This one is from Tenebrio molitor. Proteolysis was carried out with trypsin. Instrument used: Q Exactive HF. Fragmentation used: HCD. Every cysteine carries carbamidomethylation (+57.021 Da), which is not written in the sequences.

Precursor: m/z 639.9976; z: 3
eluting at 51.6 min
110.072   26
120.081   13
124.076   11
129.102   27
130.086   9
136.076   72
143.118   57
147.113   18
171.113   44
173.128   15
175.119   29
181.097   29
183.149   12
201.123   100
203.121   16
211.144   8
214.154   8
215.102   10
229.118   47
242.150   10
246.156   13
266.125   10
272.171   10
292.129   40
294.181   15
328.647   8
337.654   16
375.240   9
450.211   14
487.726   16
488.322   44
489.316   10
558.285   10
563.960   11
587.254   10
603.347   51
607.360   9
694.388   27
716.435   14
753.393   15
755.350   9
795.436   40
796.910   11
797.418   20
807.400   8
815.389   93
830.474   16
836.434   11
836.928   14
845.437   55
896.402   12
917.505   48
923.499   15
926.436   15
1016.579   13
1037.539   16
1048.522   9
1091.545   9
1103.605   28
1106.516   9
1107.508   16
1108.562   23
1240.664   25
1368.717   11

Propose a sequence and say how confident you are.
1) VEPSHQHSVSNIDLSLR (99%)

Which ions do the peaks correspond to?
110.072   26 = immonium H
120.081   13 = n/a
124.076   11 = n/a
129.102   27 = n/a
130.086   9 = n/a
136.076   72 = n/a
143.118   57 = n/a
147.113   18 = n/a
171.113   44 = n/a
173.128   15 = n/a
175.119   29 = y1
181.097   29 = n/a
183.149   12 = n/a
201.123   100 = a2
203.121   16 = n/a
211.144   8 = n/a
214.154   8 = n/a
215.102   10 = n/a
229.118   47 = b2
242.150   10 = n/a
246.156   13 = n/a
266.125   10 = int(HQ)
272.171   10 = n/a
292.129   40 = n/a
294.181   15 = n/a
328.647   8 = n/a
337.654   16 = n/a
375.240   9 = y3
450.211   14 = int(PSHQ)
487.726   16 = n/a
488.322   44 = y4
489.316   10 = n/a
558.285   10 = n/a
563.960   11 = y15(3+)
587.254   10 = n/a
603.347   51 = y5
607.360   9 = n/a
694.388   27 = n/a
716.435   14 = y6
753.393   15 = y13(2+)
755.350   9 = n/a
795.436   40 = n/a
796.910   11 = y14(2+)
797.418   20 = y14(2+) isotope
807.400   8 = n/a
815.389   93 = n/a
830.474   16 = y7
836.434   11 = y15-18(2+)
836.928   14 = y15-17(2+)
845.437   55 = y15(2+)
896.402   12 = n/a
917.505   48 = y8
923.499   15 = n/a
926.436   15 = n/a
1016.579   13 = y9
1037.539   16 = n/a
1048.522   9 = n/a
1091.545   9 = n/a
1103.605   28 = y10
1106.516   9 = n/a
1107.508   16 = n/a
1108.562   23 = n/a
1240.664   25 = y11
1368.717   11 = y12